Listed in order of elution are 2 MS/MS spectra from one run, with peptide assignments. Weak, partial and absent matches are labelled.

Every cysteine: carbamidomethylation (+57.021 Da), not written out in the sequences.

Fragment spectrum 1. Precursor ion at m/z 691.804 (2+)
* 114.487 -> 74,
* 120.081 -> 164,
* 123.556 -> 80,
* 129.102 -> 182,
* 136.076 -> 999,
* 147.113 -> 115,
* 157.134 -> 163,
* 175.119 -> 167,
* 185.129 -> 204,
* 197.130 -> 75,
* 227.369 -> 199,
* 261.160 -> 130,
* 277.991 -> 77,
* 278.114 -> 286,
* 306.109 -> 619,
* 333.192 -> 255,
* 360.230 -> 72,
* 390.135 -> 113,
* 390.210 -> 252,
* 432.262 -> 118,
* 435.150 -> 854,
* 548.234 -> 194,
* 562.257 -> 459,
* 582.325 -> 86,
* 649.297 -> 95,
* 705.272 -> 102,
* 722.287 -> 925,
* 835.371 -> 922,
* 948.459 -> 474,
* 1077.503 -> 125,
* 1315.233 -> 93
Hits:
#1 [Formyl]-NYELLCGDNTR (prob. 0.90)
Mods: formylation on the N-terminus | Protein match: Serotransferrin (TF, Q29443) | Organism: Bos taurus | Observed mass: 1381.593 Da
Ion assignments:
mz,ion
136.08,Y immonium
722.29,y6
835.37,y7
435.15,b3
306.11,b2
948.46,y8
562.26,y5
278.11,a2
390.21,y3
548.23,b4
175.12,y1
1077.50,y9
705.27,y6-NH3

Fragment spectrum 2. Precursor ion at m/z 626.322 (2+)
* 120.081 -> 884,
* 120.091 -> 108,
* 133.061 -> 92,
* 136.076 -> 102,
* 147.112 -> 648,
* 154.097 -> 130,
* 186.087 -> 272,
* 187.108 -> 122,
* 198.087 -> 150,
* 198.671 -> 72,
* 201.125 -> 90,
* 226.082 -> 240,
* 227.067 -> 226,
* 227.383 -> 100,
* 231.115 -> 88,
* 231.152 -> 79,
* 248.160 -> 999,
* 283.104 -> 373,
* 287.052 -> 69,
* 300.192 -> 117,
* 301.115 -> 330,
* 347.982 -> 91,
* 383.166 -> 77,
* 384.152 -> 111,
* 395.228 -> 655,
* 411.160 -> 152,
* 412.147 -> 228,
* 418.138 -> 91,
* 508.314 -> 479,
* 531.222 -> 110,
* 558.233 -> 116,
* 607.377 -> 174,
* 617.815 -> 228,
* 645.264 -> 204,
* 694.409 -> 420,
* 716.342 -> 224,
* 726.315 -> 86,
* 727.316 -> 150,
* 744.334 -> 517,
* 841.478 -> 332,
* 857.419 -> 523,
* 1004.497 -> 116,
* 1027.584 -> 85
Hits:
#1 QD[Dehydrated]GQFSVLFTK (prob. 0.30)
Observed mass: 1250.629 Da
Ion assignments:
mz,ion
248.16,y2
120.08,F immonium
395.23,y3
147.11,y1
857.42,b8
744.33,b7
508.31,y4
694.41,y6
283.10,b3
841.48,y7
186.09,GQ internal
226.08,b2
617.82,prec-NH3++
645.26,b6
607.38,y5
411.16,b4
727.32,b7-NH3
198.09,a2
187.11,SV internal
300.19,SVL internal
558.23,b5
1004.50,b9
726.32,b7-H2O
383.17,a4

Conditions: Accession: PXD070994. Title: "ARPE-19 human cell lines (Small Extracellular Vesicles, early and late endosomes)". The specimen is from Homo sapiens. Recorded for this sample: strain: ARPE-19; material: small extracellular vesicles. The digest was prepared with trypsin. MS used: Q Exactive HF.